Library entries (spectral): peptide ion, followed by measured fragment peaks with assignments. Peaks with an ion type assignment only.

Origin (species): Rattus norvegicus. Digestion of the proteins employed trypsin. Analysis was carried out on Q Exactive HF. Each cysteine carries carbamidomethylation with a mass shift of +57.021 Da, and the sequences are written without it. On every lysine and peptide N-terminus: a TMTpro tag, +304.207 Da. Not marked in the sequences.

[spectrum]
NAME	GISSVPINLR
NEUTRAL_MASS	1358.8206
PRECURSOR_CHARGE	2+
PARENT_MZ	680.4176
158.092 82 = y1-NH3, 175.119 525 = y1, 288.203 103 = y2, 305.215 197 = tag ion, 362.237 278 = b1, 385.220 233 = y3-NH3,
447.325 127 = a2, 475.320 214 = b2, 491.294 77 = y9-NH3²⁺, 562.353 136 = b3, 595.356 406 = y5-NH3, 612.383 476 = y5,
631.374 215 = b4-H2O, 649.384 541 = b4, 711.452 133 = y6, 720.457 240 = a5, 730.442 249 = b5-H2O, 748.453 1000 = b5,
885.515 159 = y8, 998.600 196 = y9, 1072.631 131 = b8
Conf.: 99%

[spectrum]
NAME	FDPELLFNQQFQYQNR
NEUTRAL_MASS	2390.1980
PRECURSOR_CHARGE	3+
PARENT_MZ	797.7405
120.081 782 = imm F, 136.076 161 = imm Y, 175.119 188 = y1, 227.103 116 = int(PE), 289.162 76 = y2, 305.215 86 = tag ion,
417.221 81 = y3, 452.283 69 = b1, 567.310 518 = b2, 580.284 184 = y4, 708.343 176 = y5, 793.406 1000 = b4,
855.410 409 = y6, 906.490 677 = b5, 983.466 211 = y7, 1019.574 312 = b6, 1094.503 91 = y8-NH3, 1111.528 153 = y8,
1166.644 71 = b7, 1208.543 94 = y9-NH3, 1225.572 261 = y9, 1355.614 77 = y10-NH3, 1372.640 192 = y10, 2391.212 183 = precursor
Conf.: 99%